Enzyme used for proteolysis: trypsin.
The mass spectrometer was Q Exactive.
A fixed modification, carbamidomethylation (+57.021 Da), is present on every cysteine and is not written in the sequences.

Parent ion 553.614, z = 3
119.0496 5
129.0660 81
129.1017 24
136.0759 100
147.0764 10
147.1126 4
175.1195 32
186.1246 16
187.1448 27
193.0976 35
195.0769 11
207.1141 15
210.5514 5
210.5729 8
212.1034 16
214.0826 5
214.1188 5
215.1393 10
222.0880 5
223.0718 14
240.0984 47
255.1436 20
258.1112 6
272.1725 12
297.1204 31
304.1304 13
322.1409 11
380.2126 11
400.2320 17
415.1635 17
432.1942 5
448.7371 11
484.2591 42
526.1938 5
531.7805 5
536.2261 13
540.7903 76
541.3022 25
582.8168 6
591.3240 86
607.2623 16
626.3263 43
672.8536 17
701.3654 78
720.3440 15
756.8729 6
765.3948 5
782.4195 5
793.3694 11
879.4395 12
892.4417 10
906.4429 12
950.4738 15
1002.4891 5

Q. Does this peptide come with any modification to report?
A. None.

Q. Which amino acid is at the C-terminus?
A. Arginine, i.e. R.

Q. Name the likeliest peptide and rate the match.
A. EQGYTLANRPEQPR
P(correct): 99%

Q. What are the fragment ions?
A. y_1+ 175.12, y_2+ 272.17, y_3+ 400.23, y_5+ 626.33, y_6+ 782.42, y_7++ 448.74, y_8++ 484.26, y_9++ 540.79, y_10++ 591.32, y_11++ 672.85, y_12++ 701.37, y_13++ 765.39, b_2+ 258.11, y_2-NH3+ 255.14, y_7-NH3+ 879.44, y_8-NH3+ 950.47, y_10-NH3++ 582.82, y_13-NH3++ 756.87, b_2-H2O+ 240.10, b_3-H2O+ 297.12, int TL-CO 187.14, int TL 215.14, int GYT-H2O 304.13, int GYT 322.14, Y immonium 136.08

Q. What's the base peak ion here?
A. The m/z 136.0759 peak is Y immonium, meaning the immonium ion of tyrosine.

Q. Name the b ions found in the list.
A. b2.

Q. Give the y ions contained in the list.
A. y1, y2, y3, y5, y6, y7, y8, y9, y10, y11, y12 and y13.

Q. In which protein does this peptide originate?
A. Translation initiation factor eIF2B subunit gamma (BN1205_038040, A0A125YNU4), residues 354 to 367.